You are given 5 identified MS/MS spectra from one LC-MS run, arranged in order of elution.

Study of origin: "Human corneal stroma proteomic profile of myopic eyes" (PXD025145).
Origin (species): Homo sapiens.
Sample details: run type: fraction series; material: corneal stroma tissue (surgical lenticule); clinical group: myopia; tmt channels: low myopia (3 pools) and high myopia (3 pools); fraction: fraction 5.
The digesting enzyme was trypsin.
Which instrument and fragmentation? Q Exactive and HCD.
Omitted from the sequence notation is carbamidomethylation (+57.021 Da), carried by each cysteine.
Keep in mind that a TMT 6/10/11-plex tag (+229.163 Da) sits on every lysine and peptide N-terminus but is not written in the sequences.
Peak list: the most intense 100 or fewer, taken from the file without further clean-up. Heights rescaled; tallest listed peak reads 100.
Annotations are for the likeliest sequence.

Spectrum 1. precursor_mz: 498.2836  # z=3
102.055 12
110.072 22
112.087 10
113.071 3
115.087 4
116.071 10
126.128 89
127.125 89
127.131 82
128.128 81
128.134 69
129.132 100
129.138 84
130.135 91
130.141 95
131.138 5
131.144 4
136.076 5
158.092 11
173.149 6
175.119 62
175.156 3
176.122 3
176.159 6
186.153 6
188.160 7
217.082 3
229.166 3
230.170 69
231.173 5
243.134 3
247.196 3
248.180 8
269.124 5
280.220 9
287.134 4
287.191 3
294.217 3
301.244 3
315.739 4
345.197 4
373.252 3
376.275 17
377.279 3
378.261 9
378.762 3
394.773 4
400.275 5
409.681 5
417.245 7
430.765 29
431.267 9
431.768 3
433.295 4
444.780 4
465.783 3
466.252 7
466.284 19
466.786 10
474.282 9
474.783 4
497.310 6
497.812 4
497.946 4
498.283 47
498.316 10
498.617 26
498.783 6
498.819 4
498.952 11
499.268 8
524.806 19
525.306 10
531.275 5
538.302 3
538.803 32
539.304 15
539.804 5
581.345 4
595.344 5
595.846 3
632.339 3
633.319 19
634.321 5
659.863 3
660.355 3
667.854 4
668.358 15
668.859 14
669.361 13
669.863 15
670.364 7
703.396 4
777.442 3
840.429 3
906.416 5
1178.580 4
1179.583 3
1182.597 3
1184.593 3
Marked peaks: [(175.119, "y1 +R"), (417.245, "y3 +LE"), (633.319, "y5 +SE"), (906.416, "y8 +ASD"), (294.217, "b1++ +K"), (373.252, "b3++ +AS"), (430.765, "b4++ +D"), (474.282, "b5++ +S"), (538.803, "b6++ +E"), (595.344, "b7++ +L"), (659.863, "b8++ +E"), (158.092, "y1-NH3"), (287.134, "y2-NH3"), (409.681, "y7-NH3++"), (498.283, "precursor+++"), (102.055, "Imm-E"), (112.087, "Imm-R-NH3"), (230.170, "whole tag"), (126.128, "reporter ion"), (127.125, "reporter ion"), (127.131, "reporter ion"), (128.128, "reporter ion"), (128.134, "reporter ion"), (129.132, "reporter ion"), (129.138, "reporter ion"), (130.135, "reporter ion"), (130.141, "reporter ion"), (131.138, "reporter ion"), (131.144, "reporter ion"), (176.122, "y1 isotope"), (231.173, "whole tag isotope"), (431.267, "b4++ isotope"), (431.768, "b4++ 2nd isotope"), (474.783, "b5++ isotope"), (498.617, "precursor+++ isotope"), (498.952, "precursor+++ 2nd isotope"), (539.304, "b6++ isotope"), (539.804, "b6++ 2nd isotope"), (595.846, "b7++ isotope"), (634.321, "y5 isotope")]
Best hit: KASDSELER
Confidence in the match: near certain, 99%

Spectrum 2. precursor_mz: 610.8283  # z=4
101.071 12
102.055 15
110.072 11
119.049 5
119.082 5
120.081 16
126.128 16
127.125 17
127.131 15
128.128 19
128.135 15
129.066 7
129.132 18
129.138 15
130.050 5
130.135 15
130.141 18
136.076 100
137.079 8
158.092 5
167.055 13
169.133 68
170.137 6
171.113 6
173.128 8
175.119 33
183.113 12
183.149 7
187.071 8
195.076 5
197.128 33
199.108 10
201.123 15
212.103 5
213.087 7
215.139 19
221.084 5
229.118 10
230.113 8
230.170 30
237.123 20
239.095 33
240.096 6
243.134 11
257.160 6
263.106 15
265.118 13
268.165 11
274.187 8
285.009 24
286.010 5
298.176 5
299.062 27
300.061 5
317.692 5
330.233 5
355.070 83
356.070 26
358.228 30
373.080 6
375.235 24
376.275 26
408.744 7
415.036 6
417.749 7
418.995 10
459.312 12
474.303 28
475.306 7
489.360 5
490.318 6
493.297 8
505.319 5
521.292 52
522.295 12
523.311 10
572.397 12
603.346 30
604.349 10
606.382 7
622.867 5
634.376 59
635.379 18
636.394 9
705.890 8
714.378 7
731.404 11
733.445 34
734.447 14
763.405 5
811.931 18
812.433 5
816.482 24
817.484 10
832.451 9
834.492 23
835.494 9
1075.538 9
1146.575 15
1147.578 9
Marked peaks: [(175.119, "y1 +R"), (274.187, "y2 +V"), (375.235, "y3 +T"), (474.303, "y4 +V"), (603.346, "y5 +E"), (731.404, "y6 +Q"), (832.451, "y7 +T"), (1075.538, "y10 +GGE"), (1146.575, "y11 +A"), (358.228, "b1 +Q"), (521.292, "b2 +Y"), (634.376, "b3 +L"), (733.445, "b4 +V"), (834.492, "b5 +T"), (158.092, "y1-NH3"), (257.160, "y2-NH3"), (714.378, "y6-NH3"), (816.482, "b5-H2O"), (330.233, "a1"), (493.297, "a2"), (606.382, "a3"), (268.165, "internal PVA"), (298.176, "internal TPV"), (101.071, "Imm-Q"), (102.055, "Imm-E"), (136.076, "Imm-Y"), (230.170, "whole tag"), (126.128, "reporter ion"), (127.125, "reporter ion"), (127.131, "reporter ion"), (128.128, "reporter ion"), (128.135, "reporter ion"), (129.132, "reporter ion"), (129.138, "reporter ion"), (130.135, "reporter ion"), (130.141, "reporter ion"), (137.079, "Imm-Y isotope"), (475.306, "y4 isotope"), (522.295, "b2 isotope"), (604.349, "y5 isotope"), (635.379, "b3 isotope"), (734.447, "b4 isotope"), (817.484, "b5-H2O isotope"), (835.494, "b5 isotope"), (1147.578, "y11 isotope")]
Best hit: QYLVTYTPVAGGETQEVTVR
Confidence in the match: near certain, 99%

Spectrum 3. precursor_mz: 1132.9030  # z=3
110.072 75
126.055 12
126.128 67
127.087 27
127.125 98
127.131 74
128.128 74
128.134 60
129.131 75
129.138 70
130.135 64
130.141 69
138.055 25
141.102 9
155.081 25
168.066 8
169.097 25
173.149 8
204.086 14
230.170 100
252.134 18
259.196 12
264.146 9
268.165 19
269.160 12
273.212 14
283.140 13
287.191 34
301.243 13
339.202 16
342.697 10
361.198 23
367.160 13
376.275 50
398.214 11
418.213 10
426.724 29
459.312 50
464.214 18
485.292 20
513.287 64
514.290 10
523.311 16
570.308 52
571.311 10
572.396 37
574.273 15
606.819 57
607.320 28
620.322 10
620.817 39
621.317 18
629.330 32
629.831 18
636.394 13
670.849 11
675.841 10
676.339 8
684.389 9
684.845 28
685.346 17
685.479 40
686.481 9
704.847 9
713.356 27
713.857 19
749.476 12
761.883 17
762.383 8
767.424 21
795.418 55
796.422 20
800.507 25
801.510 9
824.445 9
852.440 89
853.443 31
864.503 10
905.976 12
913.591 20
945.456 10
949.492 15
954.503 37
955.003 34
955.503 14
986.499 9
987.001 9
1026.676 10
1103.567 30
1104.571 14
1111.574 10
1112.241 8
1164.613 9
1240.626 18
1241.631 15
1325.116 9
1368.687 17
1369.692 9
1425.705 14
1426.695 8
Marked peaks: [(376.275, "y1 +K"), (523.311, "y2 +M[Oxidation]"), (636.394, "y3 +I"), (749.476, "y4 +I"), (864.503, "y5 +D"), (986.499, "y15++"), (287.191, "b1 +G"), (513.287, "b3 +PE"), (570.308, "b4 +G"), (795.418, "b6 +PQ"), (852.440, "b7 +G"), (949.492, "b8 +P"), (1103.567, "b10 +PG"), (1240.626, "b11 +H"), (620.817, "b11++"), (1368.687, "b12 +Q"), (684.845, "b12++"), (1425.705, "b13 +G"), (713.356, "b13++"), (761.883, "b14++ +P"), (459.312, "y2-CH4SO"), (572.396, "y3-CH4SO"), (685.479, "y4-CH4SO"), (800.507, "y5-CH4SO"), (913.591, "y6-CH4SO"), (1026.676, "y7-CH4SO"), (954.503, "y15-CH4SO++"), (675.841, "b12-H2O++"), (704.847, "b13-NH3++"), (259.196, "a1"), (485.292, "a3"), (767.424, "a6"), (824.445, "a7"), (1111.574, "precursor-CH4SO+++"), (127.087, "internal GP-CO"), (155.081, "internal GP"), (252.134, "internal GPP"), (283.140, "internal GPQ"), (367.160, "internal PGPD"), (464.214, "internal PPGPD"), (574.273, "internal PPGHQG"), (110.072, "Imm-H"), (230.170, "whole tag"), (126.128, "reporter ion"), (127.125, "reporter ion"), (127.131, "reporter ion"), (128.128, "reporter ion"), (128.134, "reporter ion"), (129.131, "reporter ion"), (129.138, "reporter ion"), (130.135, "reporter ion"), (130.141, "reporter ion"), (514.290, "b3 isotope"), (571.311, "b4 isotope"), (621.317, "b11++ isotope"), (676.339, "b12-H2O++ isotope"), (685.346, "b12++ isotope"), (686.481, "y4-CH4SO isotope"), (713.857, "b13++ isotope"), (762.383, "b14++ isotope"), (796.422, "b6 isotope"), (801.510, "y5-CH4SO isotope"), (853.443, "b7 isotope"), (955.003, "y15-CH4SO++ isotope"), (955.503, "y15-CH4SO++ 2nd isotope"), (987.001, "y15++ isotope"), (1104.571, "b10 isotope"), (1241.631, "b11 isotope"), (1369.692, "b12 isotope")]
Best hit: GPEGPQGPPGHQGPPGPDECEILDIIM[Oxidation]K
Confidence in the match: near certain, 99%

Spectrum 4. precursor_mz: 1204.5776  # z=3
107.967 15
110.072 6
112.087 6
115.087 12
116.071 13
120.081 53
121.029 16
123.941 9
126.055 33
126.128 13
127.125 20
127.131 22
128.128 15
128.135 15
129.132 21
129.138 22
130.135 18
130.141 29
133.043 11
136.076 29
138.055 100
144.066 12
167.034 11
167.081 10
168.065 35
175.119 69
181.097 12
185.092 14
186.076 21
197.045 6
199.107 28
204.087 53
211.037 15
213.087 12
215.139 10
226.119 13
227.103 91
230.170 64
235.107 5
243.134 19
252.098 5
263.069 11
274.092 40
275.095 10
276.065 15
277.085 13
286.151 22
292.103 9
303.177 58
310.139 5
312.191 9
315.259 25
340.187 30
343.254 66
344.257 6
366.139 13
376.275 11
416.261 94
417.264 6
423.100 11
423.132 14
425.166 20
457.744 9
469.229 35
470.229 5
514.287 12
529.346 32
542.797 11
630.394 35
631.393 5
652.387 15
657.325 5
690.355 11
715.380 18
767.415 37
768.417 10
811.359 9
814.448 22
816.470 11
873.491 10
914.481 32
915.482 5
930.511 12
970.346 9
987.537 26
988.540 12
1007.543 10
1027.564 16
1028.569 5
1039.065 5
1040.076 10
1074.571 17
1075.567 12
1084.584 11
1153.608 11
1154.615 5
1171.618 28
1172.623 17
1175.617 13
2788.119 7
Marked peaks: [(175.119, "y1 +R"), (303.177, "y2 +Q"), (416.261, "y3 +I"), (529.346, "y4 +I"), (630.394, "y5 +T"), (816.470, "y6 +W"), (873.491, "y7 +G"), (930.511, "y8 +G"), (987.537, "y9 +G"), (1074.571, "y10 +S"), (1175.617, "y11 +T"), (343.254, "b1 +L"), (652.387, "b4 +PPD"), (767.415, "b5 +D"), (914.481, "b6 +F"), (1027.564, "b7 +L"), (1084.584, "b8 +G"), (1171.618, "b9 +S"), (286.151, "y2-NH3"), (1153.608, "b9-H2O"), (315.259, "a1"), (310.139, "internal PPD"), (340.187, "internal PEL"), (423.100, "internal CDM[Oxidation]"), (423.132, "internal FCD"), (425.166, "internal PPDD"), (469.229, "internal PELE"), (112.087, "Imm-R-NH3"), (120.081, "Imm-F"), (133.043, "Imm-C(cam)"), (230.170, "whole tag"), (126.128, "reporter ion"), (127.125, "reporter ion"), (127.131, "reporter ion"), (128.128, "reporter ion"), (128.135, "reporter ion"), (129.132, "reporter ion"), (129.138, "reporter ion"), (130.135, "reporter ion"), (130.141, "reporter ion"), (344.257, "b1 isotope"), (417.264, "y3 isotope"), (470.229, "internal PELE isotope"), (631.393, "y5 isotope"), (768.417, "b5 isotope"), (915.482, "b6 isotope"), (988.540, "y9 isotope"), (1028.569, "b7 isotope"), (1075.567, "y10 isotope"), (1154.615, "b9-H2O isotope"), (1172.623, "b9 isotope")]
Best hit: LPPDDFLGSPELEVFCDM[Oxidation]ETSGGGWTIIQR
Confidence in the match: near certain, 99%

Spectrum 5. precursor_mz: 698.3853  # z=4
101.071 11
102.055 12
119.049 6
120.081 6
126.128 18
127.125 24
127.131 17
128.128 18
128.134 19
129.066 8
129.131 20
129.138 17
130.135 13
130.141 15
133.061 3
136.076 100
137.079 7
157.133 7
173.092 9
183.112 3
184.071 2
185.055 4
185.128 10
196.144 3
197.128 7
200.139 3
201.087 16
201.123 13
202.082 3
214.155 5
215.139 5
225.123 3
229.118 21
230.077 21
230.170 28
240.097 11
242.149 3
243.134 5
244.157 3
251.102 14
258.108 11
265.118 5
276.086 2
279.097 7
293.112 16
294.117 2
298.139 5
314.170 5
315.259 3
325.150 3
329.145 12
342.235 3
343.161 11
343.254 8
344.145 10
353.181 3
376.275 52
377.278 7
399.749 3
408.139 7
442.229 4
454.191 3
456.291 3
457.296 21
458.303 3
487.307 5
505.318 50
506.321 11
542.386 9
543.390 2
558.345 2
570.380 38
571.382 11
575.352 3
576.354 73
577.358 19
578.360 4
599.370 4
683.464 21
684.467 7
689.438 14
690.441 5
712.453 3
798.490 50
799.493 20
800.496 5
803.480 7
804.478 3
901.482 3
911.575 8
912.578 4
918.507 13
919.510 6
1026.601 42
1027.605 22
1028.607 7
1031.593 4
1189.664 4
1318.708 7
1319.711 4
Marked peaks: [(376.275, "y1 +K"), (505.318, "y2 +E"), (576.354, "y3 +A"), (689.438, "y4 +I"), (803.480, "y5 +N"), (918.507, "y6 +D"), (1031.593, "y7 +L"), (343.254, "b1 +L"), (457.296, "b2 +N"), (570.380, "b3 +L"), (683.464, "b4 +L"), (798.490, "b5 +D"), (911.575, "b6 +L"), (1026.601, "b7 +D"), (1189.664, "b8 +Y"), (1318.708, "b9 +E"), (487.307, "y2-H2O"), (244.157, "y2-H2O++"), (558.345, "y3-H2O"), (901.482, "y6-NH3"), (315.259, "a1"), (542.386, "a3"), (157.133, "internal LA-CO"), (173.092, "internal AE-CO"), (185.128, "internal LA"), (201.087, "internal AE"), (201.123, "internal LD-CO"), (202.082, "internal DN-CO"), (214.155, "internal QL-CO"), (215.139, "internal EL-CO"), (225.123, "internal EL-H2O"), (229.118, "internal LD"), (230.077, "internal DN"), (240.097, "internal EQ-H2O"), (242.149, "internal QL"), (243.134, "internal EL"), (251.102, "internal DY-CO"), (258.108, "internal EQ"), (265.118, "internal YE-CO"), (279.097, "internal DY"), (293.112, "internal YE"), (314.170, "internal ELA"), (329.145, "internal AEQ"), (343.161, "internal LDN"), (344.145, "internal DLD"), (408.139, "internal DYE"), (442.229, "internal LAEQ"), (101.071, "Imm-Q"), (102.055, "Imm-E"), (136.076, "Imm-Y"), (230.170, "whole tag"), (126.128, "reporter ion"), (127.125, "reporter ion"), (127.131, "reporter ion"), (128.128, "reporter ion"), (128.134, "reporter ion"), (129.131, "reporter ion"), (129.138, "reporter ion"), (130.135, "reporter ion"), (130.141, "reporter ion"), (137.079, "Imm-Y isotope"), (294.117, "internal YE isotope"), (377.278, "y1 isotope"), (458.303, "b2 isotope"), (506.321, "y2 isotope"), (543.390, "a3 isotope"), (571.382, "b3 isotope"), (577.358, "y3 isotope"), (578.360, "y3 2nd isotope"), (684.467, "b4 isotope"), (690.441, "y4 isotope"), (799.493, "b5 isotope"), (800.496, "b5 2nd isotope"), (804.478, "y5 isotope"), (912.578, "b6 isotope"), (919.510, "y6 isotope"), (1027.605, "b7 isotope"), (1028.607, "b7 2nd isotope"), (1319.711, "b9 isotope")]
Best hit: LNLLDLDYELAEQLDNIAEK
Confidence in the match: near certain, 99%